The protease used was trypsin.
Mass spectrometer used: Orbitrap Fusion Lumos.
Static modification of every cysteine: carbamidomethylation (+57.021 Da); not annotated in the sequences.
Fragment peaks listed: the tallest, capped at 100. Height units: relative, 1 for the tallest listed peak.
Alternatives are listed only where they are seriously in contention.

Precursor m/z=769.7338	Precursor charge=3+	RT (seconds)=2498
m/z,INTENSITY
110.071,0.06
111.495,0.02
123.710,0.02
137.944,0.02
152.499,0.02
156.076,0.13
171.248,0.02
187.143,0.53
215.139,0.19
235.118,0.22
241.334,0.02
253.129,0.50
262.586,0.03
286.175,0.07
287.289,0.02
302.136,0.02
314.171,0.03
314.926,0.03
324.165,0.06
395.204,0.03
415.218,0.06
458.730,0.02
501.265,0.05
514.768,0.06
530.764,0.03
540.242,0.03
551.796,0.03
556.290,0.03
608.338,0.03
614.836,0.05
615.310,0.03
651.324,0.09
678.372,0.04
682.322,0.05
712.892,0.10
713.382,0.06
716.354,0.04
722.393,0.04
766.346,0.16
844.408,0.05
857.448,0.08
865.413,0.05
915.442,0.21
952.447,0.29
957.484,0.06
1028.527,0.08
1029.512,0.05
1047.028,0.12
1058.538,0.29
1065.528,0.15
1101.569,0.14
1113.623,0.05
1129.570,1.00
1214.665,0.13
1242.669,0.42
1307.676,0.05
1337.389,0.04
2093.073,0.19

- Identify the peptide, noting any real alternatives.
  * TIAEIAHQHGAIISVDGAQAAPH, 99%

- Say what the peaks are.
  1129.570 (b11); 187.143 (a2); 253.129 (y2); 1242.669 (b12); 1058.538 (b10); 952.447 (y10); 235.118 (y2-H2O); 215.139 (b2); 766.346 (y8); 1065.528 (y11); 156.076 (y1); 1214.665 (a12); 1047.028 (y21 2+); 712.892 (b14-H2O 2+); 651.324 (y7); 857.448 (b17 2+); 286.175 (b3); 324.165 (y3); 713.382 (b14-NH3 2+); 415.218 (b4); 110.071 (imm H); 865.413 (y9); 501.265 (b9 2+); 678.372 (b13 2+); 395.204 (y4); 314.171 (internal IAE); 556.290 (b11-H2O 2+); 302.136 (internal SVD)

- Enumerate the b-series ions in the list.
  b2, b3, b4, b9, b10, b11, b12, b13 and b17.

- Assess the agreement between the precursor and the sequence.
  Computed m/z 769.7329, giving +1.2 ppm error.